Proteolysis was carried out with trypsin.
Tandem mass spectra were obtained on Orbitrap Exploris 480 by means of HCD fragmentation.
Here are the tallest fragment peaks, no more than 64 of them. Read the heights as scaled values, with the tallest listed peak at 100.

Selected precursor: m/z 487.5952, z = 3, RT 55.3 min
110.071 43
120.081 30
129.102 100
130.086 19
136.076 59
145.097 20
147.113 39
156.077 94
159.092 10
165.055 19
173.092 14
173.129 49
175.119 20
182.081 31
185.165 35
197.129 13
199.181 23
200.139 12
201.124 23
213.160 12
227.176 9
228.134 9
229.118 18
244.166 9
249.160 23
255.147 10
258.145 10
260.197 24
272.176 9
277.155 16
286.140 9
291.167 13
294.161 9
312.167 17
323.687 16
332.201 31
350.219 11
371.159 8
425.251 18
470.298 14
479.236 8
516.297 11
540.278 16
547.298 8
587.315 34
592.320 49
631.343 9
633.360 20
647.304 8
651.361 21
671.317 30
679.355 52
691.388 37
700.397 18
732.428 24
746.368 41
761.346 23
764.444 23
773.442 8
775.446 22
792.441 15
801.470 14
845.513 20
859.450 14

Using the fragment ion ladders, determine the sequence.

Converting the precursor at m/z 487.5952 (3+) to neutral mass gives 1459.764 Da.

In the y series, reading runs from the C-terminus and begins at water plus a proton (19.018):
y1 156.077: +137.059 = H
y2 255.147: +99.070 = V
y3 312.167: +57.020 = G
y4 425.251: +113.084 = L/I
y5 540.278: +115.027 = D
y6 671.317: +131.039 = M
Subtracting the last y ion from MH+: 789.45 = an unresolved gap

Stepping through the b ions from the N-terminus, beginning from a proton (1.007):
b2 213.160: +212.153 = possibly L/I + V
b3 350.219: +137.059 = H
b5 592.320: +242.101 = possibly N + Q
b6 691.388: +99.068 = V

The complement of y 671.317 lies 99.07 from b 691.388: V

What the steps support is <gap 212.153>H<gap 242.101>VVMDLGVH; they leave the rest open. Any L could be I.

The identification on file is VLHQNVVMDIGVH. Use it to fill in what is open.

212.153: VL, 212.152 by calculation
242.101: QN, 242.102 by calculation
Total: 1459.761 Da calculated, 1459.764 Da from the precursor.

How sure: 0.99
Peak labels: Imm-H 110.071; y1 156.077; a2 185.165; b2 213.160; y2 255.147; int. DIG 286.140; y3 312.167; b3 350.219; y4 425.251; int. HQNV 479.236; y5 540.278; b5 592.320; y6 671.317; b6 691.388